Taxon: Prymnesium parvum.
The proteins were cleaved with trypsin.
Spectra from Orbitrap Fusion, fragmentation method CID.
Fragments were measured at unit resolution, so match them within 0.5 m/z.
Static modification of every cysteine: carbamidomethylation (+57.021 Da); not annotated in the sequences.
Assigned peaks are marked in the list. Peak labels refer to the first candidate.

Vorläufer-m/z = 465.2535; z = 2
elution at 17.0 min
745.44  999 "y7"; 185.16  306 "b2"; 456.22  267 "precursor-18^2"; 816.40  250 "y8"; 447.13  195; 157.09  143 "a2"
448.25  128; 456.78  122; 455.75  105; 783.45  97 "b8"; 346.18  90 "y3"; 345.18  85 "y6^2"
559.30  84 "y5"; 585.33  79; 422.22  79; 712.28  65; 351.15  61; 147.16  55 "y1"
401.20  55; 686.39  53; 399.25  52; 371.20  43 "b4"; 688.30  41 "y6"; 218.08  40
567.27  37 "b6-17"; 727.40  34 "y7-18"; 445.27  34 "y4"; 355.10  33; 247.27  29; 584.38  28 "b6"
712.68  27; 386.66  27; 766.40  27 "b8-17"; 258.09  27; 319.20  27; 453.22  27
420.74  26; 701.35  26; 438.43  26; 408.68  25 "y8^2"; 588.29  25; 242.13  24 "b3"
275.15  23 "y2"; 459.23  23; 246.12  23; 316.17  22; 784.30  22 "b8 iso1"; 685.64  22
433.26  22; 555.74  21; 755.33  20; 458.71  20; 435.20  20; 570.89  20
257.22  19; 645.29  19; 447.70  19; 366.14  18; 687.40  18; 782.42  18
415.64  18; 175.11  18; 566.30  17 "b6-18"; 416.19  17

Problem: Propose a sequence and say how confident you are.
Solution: IAGENVAQK
Probability correct: 99%
Runners-up: n/a

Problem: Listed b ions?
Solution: b2, b3, b4, b6 and b8.

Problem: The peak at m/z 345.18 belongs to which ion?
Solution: What appears at m/z 345.18 is y6^2, namely the last 6 residues (ENVAQK), charge 2+.